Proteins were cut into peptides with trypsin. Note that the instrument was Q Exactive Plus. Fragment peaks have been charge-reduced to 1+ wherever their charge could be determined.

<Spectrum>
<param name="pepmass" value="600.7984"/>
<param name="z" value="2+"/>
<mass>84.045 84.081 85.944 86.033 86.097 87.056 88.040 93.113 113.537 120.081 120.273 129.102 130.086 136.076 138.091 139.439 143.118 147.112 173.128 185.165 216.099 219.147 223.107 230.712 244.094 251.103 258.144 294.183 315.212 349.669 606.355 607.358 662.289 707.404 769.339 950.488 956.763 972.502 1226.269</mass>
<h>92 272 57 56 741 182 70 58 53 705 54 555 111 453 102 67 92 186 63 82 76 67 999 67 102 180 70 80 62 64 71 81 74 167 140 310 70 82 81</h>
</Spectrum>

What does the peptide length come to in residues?
Peptide length = 11 residues.

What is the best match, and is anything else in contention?
SYNETAGALFK, 99%

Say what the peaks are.
84.05 imm E-H2O
84.08 imm K-NH3
86.10 imm L/I
87.06 imm N
120.08 imm F
129.10 y1-H2O
130.09 y1-NH3
136.08 imm Y
147.11 y1
223.11 a2
251.10 b2
294.18 y2
606.36 y6
707.40 y7
950.49 y9